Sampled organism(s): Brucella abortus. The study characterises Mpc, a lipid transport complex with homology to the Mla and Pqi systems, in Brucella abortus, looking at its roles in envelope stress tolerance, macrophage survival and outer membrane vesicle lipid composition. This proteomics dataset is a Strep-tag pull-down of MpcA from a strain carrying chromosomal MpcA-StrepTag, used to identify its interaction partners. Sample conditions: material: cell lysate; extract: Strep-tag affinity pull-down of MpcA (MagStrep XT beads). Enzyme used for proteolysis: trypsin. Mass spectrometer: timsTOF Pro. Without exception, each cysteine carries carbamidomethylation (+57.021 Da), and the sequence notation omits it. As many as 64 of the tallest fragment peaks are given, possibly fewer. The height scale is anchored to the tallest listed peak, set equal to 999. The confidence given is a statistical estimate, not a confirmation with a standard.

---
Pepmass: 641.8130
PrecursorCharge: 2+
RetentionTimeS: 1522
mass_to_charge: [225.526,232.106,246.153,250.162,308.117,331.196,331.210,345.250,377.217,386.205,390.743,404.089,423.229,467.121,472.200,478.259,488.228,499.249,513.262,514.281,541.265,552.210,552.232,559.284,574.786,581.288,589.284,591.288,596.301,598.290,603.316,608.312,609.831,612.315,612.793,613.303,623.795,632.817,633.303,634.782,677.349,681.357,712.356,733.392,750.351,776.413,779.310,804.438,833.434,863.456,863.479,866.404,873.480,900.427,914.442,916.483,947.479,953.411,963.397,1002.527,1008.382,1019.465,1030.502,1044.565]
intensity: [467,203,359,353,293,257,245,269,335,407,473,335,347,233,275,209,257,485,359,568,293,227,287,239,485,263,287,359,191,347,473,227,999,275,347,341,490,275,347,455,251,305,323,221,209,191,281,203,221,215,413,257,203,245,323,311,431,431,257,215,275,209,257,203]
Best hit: NGTM[Oxidation]LAAGQTFR (prob. 90%)
Mods: oxidation on M4
Precursor mass error: -1.7 ppm
Backbone bonds with an ion: 3 of 11
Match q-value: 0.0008
Source protein: Pyruvate, phosphate dikinase (ppdK, Q57EM2)
Residues: 493-504
Protein's organism: Brucella abortus
Order not fixed by the main ion series: N1-M4, L5-A7, G8-Q9, T10-R12
Peak assignments:
- 423.229: y3
- 591.288: y5-17
- 608.312: y5
- 632.817: prec-18(2+)
- 633.303: prec-17(2+)
- 863.479: y8